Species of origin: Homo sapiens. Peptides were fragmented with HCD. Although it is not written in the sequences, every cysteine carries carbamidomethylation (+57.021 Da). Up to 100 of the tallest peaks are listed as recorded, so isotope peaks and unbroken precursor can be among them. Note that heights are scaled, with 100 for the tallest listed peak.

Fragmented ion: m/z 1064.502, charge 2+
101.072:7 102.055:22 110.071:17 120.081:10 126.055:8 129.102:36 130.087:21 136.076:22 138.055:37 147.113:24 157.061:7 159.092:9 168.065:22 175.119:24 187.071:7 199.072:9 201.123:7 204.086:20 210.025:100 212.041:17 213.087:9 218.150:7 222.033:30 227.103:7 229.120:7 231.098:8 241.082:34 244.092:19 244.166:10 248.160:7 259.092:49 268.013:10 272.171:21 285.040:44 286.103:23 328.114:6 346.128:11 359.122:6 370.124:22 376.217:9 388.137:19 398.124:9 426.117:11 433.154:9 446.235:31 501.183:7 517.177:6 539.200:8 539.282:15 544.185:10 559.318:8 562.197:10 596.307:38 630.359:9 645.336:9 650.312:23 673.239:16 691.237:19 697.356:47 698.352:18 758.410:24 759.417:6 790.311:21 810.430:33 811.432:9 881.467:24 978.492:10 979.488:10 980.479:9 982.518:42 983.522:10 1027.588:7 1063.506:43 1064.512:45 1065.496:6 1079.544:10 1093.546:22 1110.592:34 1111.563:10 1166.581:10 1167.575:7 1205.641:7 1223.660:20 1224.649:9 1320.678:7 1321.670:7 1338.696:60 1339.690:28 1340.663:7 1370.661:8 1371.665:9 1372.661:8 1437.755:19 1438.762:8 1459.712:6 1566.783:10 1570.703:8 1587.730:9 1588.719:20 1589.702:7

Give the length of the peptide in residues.
It has 19 residues.

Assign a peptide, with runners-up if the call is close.
1. SSEEEEVDLQTALTGYQTK, confident

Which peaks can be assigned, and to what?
[(101.072, "Q immonium"), (102.055, "E immonium"), (129.102, "y1-H2O"), (130.087, "y1-NH3"), (136.076, "Y immonium"), (147.113, "y1"), (157.061, "b2-H2O"), (248.160, "y2"), (286.103, "b3-H2O"), (370.124, "EEE-H2O internal"), (376.217, "y3"), (388.137, "EEE internal"), (433.154, "b4"), (517.177, "EEEE internal"), (539.282, "y4"), (544.185, "b5-H2O"), (562.197, "b5"), (596.307, "y5"), (673.239, "b6-H2O"), (691.237, "b6"), (697.356, "y6"), (790.311, "b7"), (810.430, "y7"), (811.432, "y7 M+1"), (881.467, "y8"), (982.518, "y9"), (983.522, "y9 M+1"), (1093.546, "y10-NH3"), (1110.592, "y10"), (1205.641, "y11-H2O"), (1223.660, "y11"), (1320.678, "y12-H2O"), (1321.670, "y12-NH3"), (1338.696, "y12"), (1339.690, "y12 M+1"), (1437.755, "y13"), (1438.762, "y13 M+1"), (1566.783, "y14"), (1589.702, "b15")]

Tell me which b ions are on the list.
b4, b5, b6, b7 and b15.

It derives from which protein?
Probable ATP-dependent RNA helicase DDX46 (DDX46, Q7L014), residues 295 to 313.